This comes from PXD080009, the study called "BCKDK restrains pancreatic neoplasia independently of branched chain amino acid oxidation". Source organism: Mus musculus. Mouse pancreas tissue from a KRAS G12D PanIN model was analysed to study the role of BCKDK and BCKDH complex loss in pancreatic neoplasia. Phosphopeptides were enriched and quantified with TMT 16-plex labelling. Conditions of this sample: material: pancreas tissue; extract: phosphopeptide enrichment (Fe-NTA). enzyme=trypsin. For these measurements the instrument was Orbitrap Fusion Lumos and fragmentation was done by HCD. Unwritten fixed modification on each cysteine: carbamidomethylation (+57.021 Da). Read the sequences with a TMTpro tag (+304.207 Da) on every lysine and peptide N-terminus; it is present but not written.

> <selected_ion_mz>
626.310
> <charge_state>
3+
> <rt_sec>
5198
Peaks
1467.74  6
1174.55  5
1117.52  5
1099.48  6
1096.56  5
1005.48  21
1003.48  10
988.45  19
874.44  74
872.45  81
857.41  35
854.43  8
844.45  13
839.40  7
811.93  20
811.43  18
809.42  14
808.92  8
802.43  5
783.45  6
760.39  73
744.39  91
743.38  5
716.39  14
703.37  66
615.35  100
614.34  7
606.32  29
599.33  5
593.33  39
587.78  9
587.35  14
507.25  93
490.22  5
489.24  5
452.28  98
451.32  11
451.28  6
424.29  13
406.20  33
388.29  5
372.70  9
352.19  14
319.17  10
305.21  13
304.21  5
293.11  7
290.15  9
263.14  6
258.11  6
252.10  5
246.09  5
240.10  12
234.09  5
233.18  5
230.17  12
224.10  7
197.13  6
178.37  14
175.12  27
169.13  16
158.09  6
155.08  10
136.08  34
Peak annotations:
  175.12 y1
  319.17 y3
  406.20 y4
  507.25 y5
  606.32 y6
  703.37 y7
  352.19 y7^2
  760.39 y8
  874.44 y9
  1005.48 y10
  452.28 b1
  615.35 b2
  744.39 b3
  872.45 b4
  1003.48 b5
  1117.52 b6
  1174.55 b7
  158.09 y1-NH3
  489.24 y5-H2O
  490.22 y5-NH3
  857.41 y9-NH3
  988.45 y10-NH3
  854.43 b4-H2O
  424.29 a1
  587.35 a2
  716.39 a3
  844.45 a4
  155.08 internal GP
  169.13 internal PV-CO
  197.13 internal PV
  240.10 internal EQ-H2O
  246.09 internal MN
  258.11 internal EQ
  293.11 internal YE
  136.08 immonium Y
  305.21 cleaved tag
Possible identities:
#1 FYEQMNGPVTSGSR 99%
Modifications: only the fixed ones
Elemental formula: C75[13C]7H126N20[15N]2O26S
Theoretical neutral mass: 1875.9110 Da
Matched intensity: 80%
Backbone bonds with an ion: 12 of 13
Organism: Mus musculus
Order not fixed by the main ion series: G12-S13